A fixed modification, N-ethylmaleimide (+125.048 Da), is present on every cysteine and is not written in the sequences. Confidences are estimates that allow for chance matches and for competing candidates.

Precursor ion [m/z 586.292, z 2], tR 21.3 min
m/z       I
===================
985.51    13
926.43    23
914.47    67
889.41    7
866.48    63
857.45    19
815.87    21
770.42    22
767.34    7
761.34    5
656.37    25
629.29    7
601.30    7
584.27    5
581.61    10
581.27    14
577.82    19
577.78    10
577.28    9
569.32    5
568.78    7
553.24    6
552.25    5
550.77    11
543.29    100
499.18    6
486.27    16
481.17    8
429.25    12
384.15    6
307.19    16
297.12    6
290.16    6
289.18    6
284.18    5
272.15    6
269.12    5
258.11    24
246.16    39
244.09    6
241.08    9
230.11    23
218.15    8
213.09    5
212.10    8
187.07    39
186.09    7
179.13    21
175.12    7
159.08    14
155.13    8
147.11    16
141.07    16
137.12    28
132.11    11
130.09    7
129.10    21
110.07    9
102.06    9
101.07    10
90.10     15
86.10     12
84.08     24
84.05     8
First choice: AN(deam)AGSNIGGPNAK - 95%
Modified residues: deamidation on N2
Theoretical neutral mass: 1170.5629 Da
Share of listed intensity explained: 57%
Backbone bonds with an ion: 11 of 12
Protein's organism: Drosophila melanogaster
Neutral mass: 1170.569 Da
Interpreted peaks: 84.08: K-NH3 immonium, 86.10: L/I immonium, 129.10: y1-H2O, 130.09: y1-NH3, 147.11: y1, 159.08: a2, 186.09: int(NA), 187.07: b2, 212.10: int(PN), 218.15: y2, 230.11: a3, 241.08: b3-NH3, 244.09: int(N(deam)AG), 258.11: b3, 269.12: int(GPN), 272.15: y6²⁺, 297.12: b4-H2O, 384.15: b5-H2O, 429.25: y4, 486.27: y5, 499.18: b6-NH3, 543.29: y6, 550.77: y12²⁺, 577.28: parent-H2O²⁺, 577.78: parent-NH3²⁺, 601.30: a7, 629.29: b7, 656.37: y7, 770.42: y8, 857.45: y9, 914.47: y10, 985.51: y11

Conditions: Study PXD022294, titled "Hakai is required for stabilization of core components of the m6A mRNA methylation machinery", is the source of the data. The sample analysed here came from Drosophila melanogaster. Recorded for this sample: strain: S2R+; material: cells; silac mix: Hakai knockdown (heavy) vs lacZ control knockdown (light), forward. The protease here was trypsin. Setup: Q Exactive Plus, HCD.